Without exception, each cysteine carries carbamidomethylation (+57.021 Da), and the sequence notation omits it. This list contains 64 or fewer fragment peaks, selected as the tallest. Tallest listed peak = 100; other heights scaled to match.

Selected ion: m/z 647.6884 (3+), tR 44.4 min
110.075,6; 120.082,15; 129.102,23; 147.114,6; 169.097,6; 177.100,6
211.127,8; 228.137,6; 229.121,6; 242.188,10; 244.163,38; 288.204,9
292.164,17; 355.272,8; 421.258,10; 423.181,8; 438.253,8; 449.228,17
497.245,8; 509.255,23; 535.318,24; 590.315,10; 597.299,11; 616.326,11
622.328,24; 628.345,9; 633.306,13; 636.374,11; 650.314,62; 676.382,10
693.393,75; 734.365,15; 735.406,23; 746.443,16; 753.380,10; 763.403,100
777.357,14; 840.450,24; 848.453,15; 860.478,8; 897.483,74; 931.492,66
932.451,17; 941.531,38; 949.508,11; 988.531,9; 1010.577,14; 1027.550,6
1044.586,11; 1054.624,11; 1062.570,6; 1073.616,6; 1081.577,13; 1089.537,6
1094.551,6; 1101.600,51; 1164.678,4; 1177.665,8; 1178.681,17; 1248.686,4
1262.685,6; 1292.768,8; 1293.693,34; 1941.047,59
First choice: LNDGHLIPALGFGTYKPK (very high, 99%)
Mods: none
Theoretical neutral mass: 1940.0520 Da
Mass error: -4.4 ppm
Cleavages seen: 12 of 17
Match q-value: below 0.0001
Interpreted peaks: 120.082 -> immonium F, 129.102 -> y(1)-H2O, 147.114 -> y(1), 169.097 -> PA internal, 228.137 -> b(2), 244.163 -> y(2), 292.164 -> YK internal, 421.258 -> GHLI internal, 535.318 -> y(4), 616.326 -> b(12)-NH3(2+), 622.328 -> a(6), 633.306 -> b(6)-NH3, 636.374 -> y(5), 650.314 -> b(6), 693.393 -> y(6), 763.403 -> b(7), 840.450 -> y(7), 848.453 -> y(16)-H2O(2+), 860.478 -> b(8), 897.483 -> y(8), 931.492 -> b(9), 1010.577 -> y(9), 1027.550 -> b(10)-NH3, 1044.586 -> b(10), 1073.616 -> a(11), 1101.600 -> b(11), 1248.686 -> b(12)

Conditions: Proteolysis was carried out with trypsin.